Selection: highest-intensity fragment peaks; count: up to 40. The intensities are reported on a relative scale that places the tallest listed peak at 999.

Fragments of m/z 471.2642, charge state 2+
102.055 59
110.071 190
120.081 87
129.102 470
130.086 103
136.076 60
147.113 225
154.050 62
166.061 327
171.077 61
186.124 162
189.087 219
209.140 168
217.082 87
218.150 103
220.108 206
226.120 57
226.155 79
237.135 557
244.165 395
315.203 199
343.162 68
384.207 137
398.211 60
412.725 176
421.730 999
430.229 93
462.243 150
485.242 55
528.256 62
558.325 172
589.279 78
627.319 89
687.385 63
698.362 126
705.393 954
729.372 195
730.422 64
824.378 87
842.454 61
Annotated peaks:
m/z 147.11: y1 +K
m/z 244.17: y2 +P
m/z 315.20: y3 +A
m/z 430.23: y4 +D
m/z 558.33: y5 +K
m/z 705.39: y6 +F
m/z 842.45: y7 +H
m/z 421.73: y7++
m/z 237.14: b2 +VH
m/z 384.21: b3 +F
m/z 698.36: b6 +KDA
m/z 398.21: b7++ +P
m/z 129.10: y1-H2O
m/z 130.09: y1-NH3
m/z 226.16: y2-H2O
m/z 687.39: y6-H2O
m/z 412.73: y7-H2O++
m/z 209.14: a2
m/z 528.26: int HFKD
m/z 110.07: imm. H
m/z 120.08: imm. F
Assignment: VHFKDAPK, firm, 99%
Precursor mass error: +0.8 ppm
Matched intensity: 71%
Backbone bonds with an ion: 7 of 7
Precursor neutral mass: 940.514 Da
Stretches of unproven order: none

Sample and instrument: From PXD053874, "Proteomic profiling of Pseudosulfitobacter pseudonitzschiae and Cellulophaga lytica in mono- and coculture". Species in the dataset: Cellulophaga lytica and Pseudosulfitobacter pseudonitzschiae. Experimental condition: material: cells from agar colonies; medium: RMAR agar (1.2% agar). Proteins were digested with trypsin. Instrument used: Orbitrap Exploris 480. Fragmentation used: HCD.